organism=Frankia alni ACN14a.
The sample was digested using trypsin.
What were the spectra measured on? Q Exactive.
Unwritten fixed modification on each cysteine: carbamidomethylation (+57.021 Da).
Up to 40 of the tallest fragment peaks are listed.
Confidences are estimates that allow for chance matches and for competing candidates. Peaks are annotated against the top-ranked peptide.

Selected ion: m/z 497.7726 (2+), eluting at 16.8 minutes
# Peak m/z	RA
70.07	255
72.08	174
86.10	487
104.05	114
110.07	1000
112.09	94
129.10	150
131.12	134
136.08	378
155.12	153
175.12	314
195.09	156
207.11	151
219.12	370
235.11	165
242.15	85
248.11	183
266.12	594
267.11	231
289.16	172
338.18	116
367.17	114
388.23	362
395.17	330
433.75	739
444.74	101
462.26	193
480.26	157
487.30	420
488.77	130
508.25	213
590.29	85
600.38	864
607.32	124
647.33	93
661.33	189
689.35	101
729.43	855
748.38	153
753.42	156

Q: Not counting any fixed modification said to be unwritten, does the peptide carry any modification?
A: Negative.

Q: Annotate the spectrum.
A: imm(H) (110.07); y(6)+ (600.38); y(7)+ (729.43); y(8)++ (433.75); b(3)+ (266.12); imm(L/I) (86.10); y(5)+ (487.30); y(4)+ (388.23); b(4)+ (395.17); y(1)+ (175.12); HE internal (267.11); b(5)+ (508.25); y(9)++ (462.26); b(3)-H2O+ (248.11); imm(V) (72.08); y(3)+ (289.16); a(5)+ (480.26); GH internal (195.09); precursor-H2O++ (488.77); b(6)+ (607.32); a(4)+ (367.17); imm(R-NH3) (112.09)

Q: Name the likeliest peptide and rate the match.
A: AGHELVVGGR
Est. probability: 90%
Alternative assignments: none close

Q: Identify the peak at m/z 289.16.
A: Identity of m/z 289.16: y(3)+ - the last 3 residues (GGR), charge 1+.

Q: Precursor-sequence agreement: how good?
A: Expected m/z 497.7751; deviation -5.0 ppm.